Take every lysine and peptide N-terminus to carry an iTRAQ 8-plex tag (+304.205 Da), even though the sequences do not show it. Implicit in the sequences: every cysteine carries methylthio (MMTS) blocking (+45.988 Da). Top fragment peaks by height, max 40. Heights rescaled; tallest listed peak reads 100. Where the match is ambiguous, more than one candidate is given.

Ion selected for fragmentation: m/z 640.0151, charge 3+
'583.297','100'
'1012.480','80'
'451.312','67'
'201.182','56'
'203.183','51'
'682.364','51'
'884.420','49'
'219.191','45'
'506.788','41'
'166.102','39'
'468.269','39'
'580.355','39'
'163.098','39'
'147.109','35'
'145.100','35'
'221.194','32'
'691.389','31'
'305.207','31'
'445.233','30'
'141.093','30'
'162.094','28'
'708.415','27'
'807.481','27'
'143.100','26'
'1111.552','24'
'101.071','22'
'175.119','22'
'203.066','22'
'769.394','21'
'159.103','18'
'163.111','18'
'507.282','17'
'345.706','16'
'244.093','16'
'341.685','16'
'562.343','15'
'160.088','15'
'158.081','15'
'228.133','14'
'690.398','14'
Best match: YDVSDQVVQEK
Probability correct: 0.99
PTMs: only the fixed ones
Calculated mass: 1917.0305 Da
Matched intensity: 50%
Cleavages seen: 10 of 10
Stretches of unproven order: none
Peak assignments:
'583.297','100' (b2)
'1012.480','80' (b6)
'451.312','67' (y1)
'201.182','56' (?)
'203.183','51' (?)
'682.364','51' (b3)
'884.420','49' (b5)
'219.191','45' (?)
'506.788','41' (?)
'166.102','39' (?)
'468.269','39' (b1)
'580.355','39' (y2)
'163.098','39' (?)
'147.109','35' (?)
'145.100','35' (?)
'221.194','32' (?)
'691.389','31' (y3-NH3)
'305.207','31' (?)
'445.233','30' (?)
'141.093','30' (?)
'162.094','28' (?)
'708.415','27' (y3)
'807.481','27' (y4)
'143.100','26' (?)
'1111.552','24' (b7)
'101.071','22' (imm. Q)
'175.119','22' (?)
'203.066','22' (internal SD)
'769.394','21' (b4)
'159.103','18' (?)
'163.111','18' (?)
'507.282','17' (?)
'345.706','16' (y3-H2O++)
'244.093','16' (?)
'341.685','16' (?)
'562.343','15' (y2-H2O)
'160.088','15' (?)
'158.081','15' (?)
'228.133','14' (internal QV)
'690.398','14' (y3-H2O)

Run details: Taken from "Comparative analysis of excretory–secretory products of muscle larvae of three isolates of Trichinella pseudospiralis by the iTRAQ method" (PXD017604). Organism of origin: Trichinella pseudospiralis. Recorded for this sample: material: excretory-secretory products of muscle larvae; time: muscle larva stage; isolates mixed: USA, Australia, Russia (2 channels each). Enzyme: trypsin. Analysis was carried out on Q Exactive.